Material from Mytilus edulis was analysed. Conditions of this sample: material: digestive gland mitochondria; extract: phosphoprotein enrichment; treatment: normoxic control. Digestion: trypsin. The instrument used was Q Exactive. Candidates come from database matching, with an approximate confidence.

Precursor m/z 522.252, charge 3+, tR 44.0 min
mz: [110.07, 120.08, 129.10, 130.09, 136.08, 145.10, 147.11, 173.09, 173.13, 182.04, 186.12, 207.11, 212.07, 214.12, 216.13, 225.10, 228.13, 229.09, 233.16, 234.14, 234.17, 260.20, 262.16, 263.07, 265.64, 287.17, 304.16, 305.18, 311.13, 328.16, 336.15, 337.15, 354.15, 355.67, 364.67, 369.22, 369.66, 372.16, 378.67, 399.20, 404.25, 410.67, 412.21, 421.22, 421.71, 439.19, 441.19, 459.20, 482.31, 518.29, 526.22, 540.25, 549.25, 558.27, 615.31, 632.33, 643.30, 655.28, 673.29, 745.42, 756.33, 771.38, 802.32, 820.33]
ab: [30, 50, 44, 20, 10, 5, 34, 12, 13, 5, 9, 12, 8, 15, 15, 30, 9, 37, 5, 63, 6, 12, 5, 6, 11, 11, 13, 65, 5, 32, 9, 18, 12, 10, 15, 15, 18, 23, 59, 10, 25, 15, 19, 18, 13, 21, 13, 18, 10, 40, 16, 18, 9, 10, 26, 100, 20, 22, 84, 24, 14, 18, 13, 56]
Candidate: FSHSVDM(ox)INNVASK (confidence 0.99)
Mods: oxidation on M7
Elemental formula: C66H105N19O23S
Intensity explained: 73%
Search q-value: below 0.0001
From protein: Glucosidase II subunit alpha (MEDL_10364, A0A8S3QER1)
Location: 417-430
Organism: Mytilus edulis
Stretches of unproven order: F1-H3
Matched peaks: immonium H 110.07; immonium F 120.08; y1-H2O 129.10; y1-NH3 130.09; y1 147.11; internal NV-CO 186.12; a2 207.11; internal NV 214.12; y2-H2O 216.13; internal SH 225.10; internal IN 228.13; internal NN 229.09; y2 234.14; internal DM(ox) 263.07; y3-H2O 287.17; y3 305.18; internal NNV 328.16; b6^2 337.15; b3-H2O 354.15; b3 372.16; internal NNVA 399.20; y4 404.25; b7^2 410.67; internal HSVD 439.19; b4-H2O 441.19; b4 459.20; y5 518.29; b5-H2O 540.25; b5 558.27; y6-NH3 615.31; y6 632.33; b6-H2O 655.28; b6 673.29; y7 745.42; b7-H2O 802.32; b7 820.33